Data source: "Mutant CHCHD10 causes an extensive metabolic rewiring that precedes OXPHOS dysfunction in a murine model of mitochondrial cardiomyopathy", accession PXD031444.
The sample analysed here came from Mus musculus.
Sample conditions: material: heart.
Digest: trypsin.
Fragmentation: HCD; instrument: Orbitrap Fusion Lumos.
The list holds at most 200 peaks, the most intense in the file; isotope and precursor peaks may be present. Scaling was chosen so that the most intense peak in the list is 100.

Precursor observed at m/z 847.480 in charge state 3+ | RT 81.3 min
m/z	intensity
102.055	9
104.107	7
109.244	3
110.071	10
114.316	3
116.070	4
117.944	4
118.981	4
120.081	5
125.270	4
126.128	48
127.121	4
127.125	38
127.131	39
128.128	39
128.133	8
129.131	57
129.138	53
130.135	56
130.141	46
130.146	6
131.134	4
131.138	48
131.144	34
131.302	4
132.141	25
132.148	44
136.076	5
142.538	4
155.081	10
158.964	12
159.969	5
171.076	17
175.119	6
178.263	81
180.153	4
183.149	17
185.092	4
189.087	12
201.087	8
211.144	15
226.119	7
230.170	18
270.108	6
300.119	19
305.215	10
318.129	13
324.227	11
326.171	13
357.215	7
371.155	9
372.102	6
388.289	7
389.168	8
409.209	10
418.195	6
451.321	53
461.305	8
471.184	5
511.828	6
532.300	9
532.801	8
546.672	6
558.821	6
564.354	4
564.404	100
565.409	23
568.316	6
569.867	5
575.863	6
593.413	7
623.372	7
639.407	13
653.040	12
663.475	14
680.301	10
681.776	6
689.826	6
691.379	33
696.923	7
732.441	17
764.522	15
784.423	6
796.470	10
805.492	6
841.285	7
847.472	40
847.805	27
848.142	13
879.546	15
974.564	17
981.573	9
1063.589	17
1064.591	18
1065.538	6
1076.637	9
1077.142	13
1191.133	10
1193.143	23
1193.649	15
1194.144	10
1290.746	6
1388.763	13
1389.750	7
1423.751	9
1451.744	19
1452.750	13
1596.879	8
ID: STEAPLIIRPDSGNPLDTVLK(+304.21) [99%]
Calculated monoisotopic mass: 2539.4182 Da
Share of listed intensity explained: 58%
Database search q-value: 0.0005
Protein match: Nicotinamide phosphoribosyltransferase (Nampt, Q99KQ4)
Peak identities: 564.404 = y2, 129.131 = tag reporter, 130.135 = tag reporter, 129.138 = tag reporter, 451.321 = y1, 131.138 = tag reporter, 126.128 = tag reporter, 130.141 = tag reporter, 132.148 = tag reporter, 127.131 = tag reporter, 128.128 = tag reporter, 127.125 = tag reporter, 131.144 = tag reporter, 132.141 = tag reporter, 565.409 = y2 M+1, 1451.744 = b14, 300.119 = b3-H2O, 171.076 = b2-H2O, 764.522 = y4, 879.546 = y5, 663.475 = y3, 1077.142 = y17++ M+1, 318.129 = b3, 326.171 = internal-PLD, 1452.750 = b14 M+1, 189.087 = b2, 324.227 = internal-PLI, 305.215 = cleaved tag, 371.155 = b4-H2O, 981.573 = b9, 1423.751 = a14, 102.055 = imm E, 1076.637 = y17++, 128.133 = tag reporter, 389.168 = b4, 593.413 = internal-PLIIR, 130.146 = tag reporter, 471.184 = internal-PDSGN, 131.134 = tag reporter, 127.121 = tag reporter